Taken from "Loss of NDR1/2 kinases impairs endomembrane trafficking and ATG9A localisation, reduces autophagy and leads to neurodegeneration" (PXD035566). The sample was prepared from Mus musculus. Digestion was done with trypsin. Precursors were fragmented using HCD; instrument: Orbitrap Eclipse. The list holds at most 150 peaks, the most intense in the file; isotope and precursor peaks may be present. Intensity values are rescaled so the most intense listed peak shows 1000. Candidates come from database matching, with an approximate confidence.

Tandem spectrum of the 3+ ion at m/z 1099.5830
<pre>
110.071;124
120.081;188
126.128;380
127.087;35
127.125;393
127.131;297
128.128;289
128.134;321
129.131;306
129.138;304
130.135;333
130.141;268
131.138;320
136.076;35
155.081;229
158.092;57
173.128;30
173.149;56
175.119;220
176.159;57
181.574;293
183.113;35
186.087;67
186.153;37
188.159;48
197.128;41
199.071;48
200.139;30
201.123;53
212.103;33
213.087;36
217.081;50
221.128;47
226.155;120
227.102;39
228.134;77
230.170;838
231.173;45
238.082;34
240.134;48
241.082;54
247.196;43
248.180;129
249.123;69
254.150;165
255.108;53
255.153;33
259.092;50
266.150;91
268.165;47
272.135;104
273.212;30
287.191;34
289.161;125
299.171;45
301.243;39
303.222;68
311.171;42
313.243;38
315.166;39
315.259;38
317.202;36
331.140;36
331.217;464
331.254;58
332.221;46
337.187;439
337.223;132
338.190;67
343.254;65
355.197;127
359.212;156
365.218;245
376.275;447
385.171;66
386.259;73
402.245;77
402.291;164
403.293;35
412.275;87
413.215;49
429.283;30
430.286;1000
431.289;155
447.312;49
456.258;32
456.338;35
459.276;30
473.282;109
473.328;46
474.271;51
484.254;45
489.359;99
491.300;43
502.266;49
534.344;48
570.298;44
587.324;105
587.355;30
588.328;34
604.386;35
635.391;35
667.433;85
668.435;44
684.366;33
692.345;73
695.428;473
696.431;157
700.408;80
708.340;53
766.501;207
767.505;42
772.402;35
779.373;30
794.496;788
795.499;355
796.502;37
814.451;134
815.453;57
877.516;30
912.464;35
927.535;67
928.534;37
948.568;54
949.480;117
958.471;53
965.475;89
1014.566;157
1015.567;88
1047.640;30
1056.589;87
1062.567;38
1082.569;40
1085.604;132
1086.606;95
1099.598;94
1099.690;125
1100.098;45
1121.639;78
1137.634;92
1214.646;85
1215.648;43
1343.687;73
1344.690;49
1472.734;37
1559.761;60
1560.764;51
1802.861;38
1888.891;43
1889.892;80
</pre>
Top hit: [+229.1629]-TVPPAVPGVTFLSGGQSEEEASLNLNAINR
Probability correct: 0.99
Other possibilities: -
Molecular formula: C141[13C]4H235N38[15N]O48; Precursor mass error: +0.6 ppm; Cleavages seen: 21 of 29; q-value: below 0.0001; Source protein: Fructose-bisphosphate aldolase C (Aldoc, P05063); Location: 260-289; Species: Mus musculus; Observed mass: 3295.727 Da; Residues the ladder does not order: P3-A5, P7-G8, T10-L12, S13-Q16
Peak identities:
- imm. F, 120.081
- reporter ion, 126.128
- int PG-28, 127.087
- reporter ion, 127.125
- reporter ion, 127.131
- reporter ion, 128.128
- reporter ion, 128.134
- reporter ion, 129.131
- reporter ion, 129.138
- reporter ion, 130.135
- reporter ion, 130.141
- reporter ion, 131.138
- int PG, 155.081
- y1-17, 158.092
- int VT-28, 173.128
- y1, 175.119
- int VT-18, 183.113
- int GQ, 186.087
- int VP, 197.128
- int SE-18, 199.071
- int LN-28, 200.139
- int VT, 201.123
- int SE, 217.081
- int TF-28, 221.128
- int LN, 228.134
- cleaved tag, 230.170
- cleaved tag 13C, 231.173
- int EE-18, 241.082
- int TF, 249.123
- int VPG, 254.150
- int VPG 13C, 255.153
- int EE, 259.092
- int PPA, 266.150
- int PAV, 268.165
- y2-17, 272.135
- y2, 289.161
- int LNA, 299.171
- a1, 303.222
- int SLN, 315.166
- b1, 331.217
- b1 13C, 332.221
- int PGVT, 355.197
- int VPPA, 365.218
- y3, 402.245
- a2, 402.291
- a2 13C, 403.293
- b2-18, 412.275
- int NLNA, 413.215
- b2, 430.286
- b2 13C, 431.289
- y4-17, 456.258
- y4, 473.282
- int PGVTF, 502.266
- y5-17, 570.298
- y5, 587.324
- y5 13C, 588.328
- a5, 667.433
- a5 13C, 668.435
- b5, 695.428
- b5 13C, 696.431
- y6, 700.408
- a6, 766.501
- a6 13C, 767.505
- b6, 794.496
- b6 13C, 795.499
- b6 13C2, 796.502
- y7, 814.451
- y7 13C, 815.453
- y8, 927.535
- y8 13C, 928.534
- b8, 948.568
- y9, 1014.566
- y9 13C, 1015.567
- b9, 1047.640
- y10, 1085.604
- y10 13C, 1086.606
- y11, 1214.646
- y11 13C, 1215.648
- y12, 1343.687
- y12 13C, 1344.690
- y13, 1472.734
- y14, 1559.761
- y14 13C, 1560.764
- y18, 1888.891
- y18 13C, 1889.892